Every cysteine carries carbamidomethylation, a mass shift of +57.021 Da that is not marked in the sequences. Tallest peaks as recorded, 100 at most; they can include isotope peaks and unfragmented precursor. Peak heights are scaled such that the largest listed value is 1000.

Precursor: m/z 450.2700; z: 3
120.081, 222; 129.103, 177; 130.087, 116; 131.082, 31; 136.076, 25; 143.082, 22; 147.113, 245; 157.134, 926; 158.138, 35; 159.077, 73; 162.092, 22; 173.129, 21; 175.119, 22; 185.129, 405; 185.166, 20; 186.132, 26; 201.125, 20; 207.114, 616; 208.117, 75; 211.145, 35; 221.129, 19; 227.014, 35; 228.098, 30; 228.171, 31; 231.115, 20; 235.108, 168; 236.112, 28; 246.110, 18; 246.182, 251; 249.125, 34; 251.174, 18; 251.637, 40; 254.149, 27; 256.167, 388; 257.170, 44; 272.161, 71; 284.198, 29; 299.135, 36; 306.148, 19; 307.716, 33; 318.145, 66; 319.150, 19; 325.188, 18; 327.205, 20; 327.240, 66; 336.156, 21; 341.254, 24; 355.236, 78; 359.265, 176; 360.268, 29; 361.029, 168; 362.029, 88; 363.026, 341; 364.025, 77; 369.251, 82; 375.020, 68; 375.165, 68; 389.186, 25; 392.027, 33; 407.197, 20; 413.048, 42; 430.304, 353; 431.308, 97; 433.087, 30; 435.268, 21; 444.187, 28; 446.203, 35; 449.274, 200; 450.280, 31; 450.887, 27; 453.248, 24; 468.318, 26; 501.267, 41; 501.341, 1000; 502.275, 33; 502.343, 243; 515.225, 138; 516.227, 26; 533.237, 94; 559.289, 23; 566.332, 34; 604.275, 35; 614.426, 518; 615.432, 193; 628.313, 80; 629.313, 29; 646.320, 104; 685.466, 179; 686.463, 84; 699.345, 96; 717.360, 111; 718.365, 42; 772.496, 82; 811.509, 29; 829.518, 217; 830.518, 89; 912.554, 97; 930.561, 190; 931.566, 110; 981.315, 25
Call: ALSFTGSALAALVK [99%]
Mods: none; Elemental formula: C62H105N15O18; Matched intensity: 79%; Protein: E3 ubiquitin-protein ligase HERC2 (HERC2, O95714); Location: 3805-3818; Precursor neutral mass: 1347.788 Da
Fragment annotation:
- imm. F, 120.081
- y1-H2O, 129.103
- y1-NH3, 130.087
- internal TG-CO, 131.082
- internal AA, 143.082
- y1, 147.113
- a2, 157.134
- a2 isotope, 158.138
- internal TG, 159.077
- internal LS-CO, 173.129
- b2, 185.129
- b2 isotope, 186.132
- internal LS, 201.125
- internal SF-CO, 207.114
- internal SF-CO isotope, 208.117
- internal FT-CO, 221.129
- internal TGS-H2O, 228.098
- y2-H2O, 228.171
- internal FT-H2O, 231.115
- internal SF, 235.108
- internal SF isotope, 236.112
- internal TGS, 246.110
- y2, 246.182
- internal FT, 249.125
- y5++, 251.174
- b3-H2O, 254.149
- internal ALA, 256.167
- internal ALA isotope, 257.170
- b3, 272.161
- internal ALV, 284.198
- internal FTG, 306.148
- y6++, 307.716
- internal SFT-H2O, 318.145
- internal SFT-H2O isotope, 319.150
- internal ALAA, 327.205
- internal SFT, 336.156
- y3-H2O, 341.254
- internal AALV, 355.236
- y3, 359.265
- y3 isotope, 360.268
- internal LAAL, 369.251
- y4, 430.304
- y4 isotope, 431.308
- y5, 501.341
- y5 isotope, 502.343
- b6-H2O, 559.289
- y6, 614.426
- y6 isotope, 615.432
- b7-H2O, 646.320
- y7, 685.466
- y7 isotope, 686.463
- b8-H2O, 717.360
- b8-H2O isotope, 718.365
- y8, 772.496
- y9-H2O, 811.509
- y9, 829.518
- y9 isotope, 830.518
- y10-H2O, 912.554
- y10, 930.561
- y10 isotope, 931.566

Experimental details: The sample analysed here came from Homo sapiens. The enzyme used for digestion was trypsin. Fragmentation was carried out by HCD.